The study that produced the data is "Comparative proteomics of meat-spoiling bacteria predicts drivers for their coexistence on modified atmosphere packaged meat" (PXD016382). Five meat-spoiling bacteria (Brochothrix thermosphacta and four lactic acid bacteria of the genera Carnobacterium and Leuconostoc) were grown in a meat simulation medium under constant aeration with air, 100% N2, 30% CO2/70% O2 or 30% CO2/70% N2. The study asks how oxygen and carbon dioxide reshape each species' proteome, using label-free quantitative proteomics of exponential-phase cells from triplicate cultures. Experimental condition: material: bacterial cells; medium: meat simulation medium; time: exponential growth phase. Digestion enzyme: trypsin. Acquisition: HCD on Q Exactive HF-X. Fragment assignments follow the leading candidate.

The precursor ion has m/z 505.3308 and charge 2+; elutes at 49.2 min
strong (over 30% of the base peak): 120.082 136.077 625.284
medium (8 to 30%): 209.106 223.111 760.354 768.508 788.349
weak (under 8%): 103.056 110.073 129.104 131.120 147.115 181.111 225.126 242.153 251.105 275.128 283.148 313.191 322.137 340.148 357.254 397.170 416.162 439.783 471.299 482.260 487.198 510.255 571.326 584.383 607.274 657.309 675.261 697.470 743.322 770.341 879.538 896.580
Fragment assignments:
147.115: y1+
357.254: y3+
471.299: y4+
584.383: y5+
697.470: y6+
768.508: y7+
242.153: b2+
313.191: b3+
129.104: y1-H2O+
879.538: y8-NH3+
225.126: b2-NH3+
First choice: IQAILNPLK - 90%
Modified residues: none | Error: +13.7 ppm | Share of listed intensity explained: 14% | Measured neutral mass: 1008.647 Da | Stretches of unproven order: I1-Q2, P7-L8